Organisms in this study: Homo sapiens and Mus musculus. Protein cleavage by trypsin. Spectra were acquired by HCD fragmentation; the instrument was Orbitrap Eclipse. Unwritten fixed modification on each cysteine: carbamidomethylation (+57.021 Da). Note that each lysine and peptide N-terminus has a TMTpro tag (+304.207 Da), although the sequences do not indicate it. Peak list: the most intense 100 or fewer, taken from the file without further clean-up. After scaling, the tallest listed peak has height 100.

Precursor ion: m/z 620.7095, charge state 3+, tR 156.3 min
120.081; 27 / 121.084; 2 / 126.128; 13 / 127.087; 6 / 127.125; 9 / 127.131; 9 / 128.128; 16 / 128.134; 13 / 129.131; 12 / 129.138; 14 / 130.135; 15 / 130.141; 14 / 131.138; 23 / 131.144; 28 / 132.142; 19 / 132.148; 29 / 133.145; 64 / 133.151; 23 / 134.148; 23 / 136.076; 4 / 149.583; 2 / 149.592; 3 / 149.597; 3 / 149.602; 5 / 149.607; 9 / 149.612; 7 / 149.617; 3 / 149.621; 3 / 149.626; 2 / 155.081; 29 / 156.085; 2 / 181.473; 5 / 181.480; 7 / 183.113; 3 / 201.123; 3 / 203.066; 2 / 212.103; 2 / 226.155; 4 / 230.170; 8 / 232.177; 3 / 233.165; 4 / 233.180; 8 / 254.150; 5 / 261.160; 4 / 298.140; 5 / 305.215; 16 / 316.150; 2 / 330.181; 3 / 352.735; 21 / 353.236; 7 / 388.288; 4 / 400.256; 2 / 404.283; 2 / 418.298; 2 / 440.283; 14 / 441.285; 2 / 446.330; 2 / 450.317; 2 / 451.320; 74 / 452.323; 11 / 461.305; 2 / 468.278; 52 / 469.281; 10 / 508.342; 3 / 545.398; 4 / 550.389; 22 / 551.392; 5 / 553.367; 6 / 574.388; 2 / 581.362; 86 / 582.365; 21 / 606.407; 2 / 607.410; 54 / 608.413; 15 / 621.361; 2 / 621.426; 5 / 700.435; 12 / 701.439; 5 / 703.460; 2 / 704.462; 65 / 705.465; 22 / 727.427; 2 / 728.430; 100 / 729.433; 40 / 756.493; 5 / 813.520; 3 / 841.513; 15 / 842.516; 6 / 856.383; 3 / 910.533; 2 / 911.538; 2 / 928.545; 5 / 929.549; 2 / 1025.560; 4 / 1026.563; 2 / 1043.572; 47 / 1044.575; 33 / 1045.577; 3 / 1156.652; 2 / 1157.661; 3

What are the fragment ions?
451.32 is y1, 550.39 is y2, 607.41 is y3, 704.46 is y4, 352.74 is y4 2+, 468.28 is b1, 581.36 is b2, 728.43 is b3, 841.51 is b4, 928.55 is b5, 1043.57 is b6, 1156.65 is b7, 910.53 is b5-H2O, 1025.56 is b6-H2O, 440.28 is a1, 553.37 is a2, 700.44 is a3, 813.52 is a4, 127.09 is internal-PG-CO, 155.08 is internal-PG, 183.11 is internal-LS-H2O, 201.12 is internal-LS, 203.07 is internal-SD, 233.17 is internal-LF-CO, 254.15 is internal-PGV, 261.16 is internal-LF, 298.14 is internal-LSD-H2O, 316.15 is internal-LSD, 120.08 is immonium F, 136.08 is immonium Y, 305.22 is cleaved tag, 126.13 is reporter ion, 127.13 is reporter ion, 127.13 is reporter ion, 128.13 is reporter ion, 128.13 is reporter ion, 129.13 is reporter ion, 129.14 is reporter ion, 130.14 is reporter ion, 130.14 is reporter ion, 131.14 is reporter ion, 131.14 is reporter ion, 132.14 is reporter ion, 132.15 is reporter ion, 133.15 is reporter ion, 133.15 is reporter ion, 134.15 is reporter ion, 121.08 is immonium F 13C, 156.09 is internal-PG 13C, 353.24 is y4 2+ 13C, 441.29 is a1 13C, 452.32 is y1 13C, 469.28 is b1 13C, 551.39 is y2 13C, 582.37 is b2 13C, 608.41 is y3 13C, 701.44 is a3 13C, 705.47 is y4 13C, 729.43 is b3 13C, 842.52 is b4 13C, 911.54 is b5-H2O 13C, 929.55 is b5 13C, 1026.56 is b6-H2O 13C, 1044.58 is b6 13C, 1045.58 is b6 13C2, 1157.66 is b7 13C

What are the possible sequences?
YLFLSDLPGVK
How sure: 0.99